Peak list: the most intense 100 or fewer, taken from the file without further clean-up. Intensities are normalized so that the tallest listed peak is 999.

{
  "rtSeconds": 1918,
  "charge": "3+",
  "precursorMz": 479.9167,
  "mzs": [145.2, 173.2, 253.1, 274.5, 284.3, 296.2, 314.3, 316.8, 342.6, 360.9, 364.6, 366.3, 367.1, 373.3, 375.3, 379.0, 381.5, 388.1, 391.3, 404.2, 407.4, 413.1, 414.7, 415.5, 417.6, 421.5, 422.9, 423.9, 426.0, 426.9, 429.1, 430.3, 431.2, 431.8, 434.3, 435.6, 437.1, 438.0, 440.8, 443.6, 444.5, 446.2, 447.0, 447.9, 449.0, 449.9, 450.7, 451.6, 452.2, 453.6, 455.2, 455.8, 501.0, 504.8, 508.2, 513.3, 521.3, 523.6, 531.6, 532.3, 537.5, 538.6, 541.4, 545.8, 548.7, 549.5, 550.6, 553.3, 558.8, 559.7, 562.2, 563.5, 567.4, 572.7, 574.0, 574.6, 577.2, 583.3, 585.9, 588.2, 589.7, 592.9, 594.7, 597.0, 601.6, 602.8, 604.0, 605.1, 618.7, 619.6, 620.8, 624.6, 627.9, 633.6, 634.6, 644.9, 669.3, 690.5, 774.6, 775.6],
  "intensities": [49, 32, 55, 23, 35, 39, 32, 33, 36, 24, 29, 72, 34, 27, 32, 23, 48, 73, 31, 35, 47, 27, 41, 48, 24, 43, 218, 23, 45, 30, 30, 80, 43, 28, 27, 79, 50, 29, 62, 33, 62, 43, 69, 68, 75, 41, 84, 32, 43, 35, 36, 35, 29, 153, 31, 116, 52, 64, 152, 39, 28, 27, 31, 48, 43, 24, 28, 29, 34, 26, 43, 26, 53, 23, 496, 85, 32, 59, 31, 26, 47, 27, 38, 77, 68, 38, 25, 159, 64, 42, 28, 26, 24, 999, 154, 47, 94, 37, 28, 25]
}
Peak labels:
| m/z | ion |
|---|---|
| 567.4 | y4 |
| 531.6 | y8^2 |
| 633.6 | y10^2 |
| 422.9 | y10^3 |
| 669.3 | y11^2 |
| 605.1 | y9^2 or b6 |
Rank 1: TAGFDIHEVRHR
Confidence: likely
Not ruled out: none
Measured neutral mass: 1436.728 Da

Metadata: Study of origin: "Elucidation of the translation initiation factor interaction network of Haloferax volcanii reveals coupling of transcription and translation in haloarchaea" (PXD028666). Species of origin: Haloferax volcanii. Sample conditions: material: cytoplasmic extract, nickel affinity eluate; extract: His6-tag co-affinity isolation, tryptic digest. The digesting enzyme was trypsin. Instrument used: LTQ Orbitrap Velos. Fragmentation used: CID. Fragment tolerance: 0.5 m/z.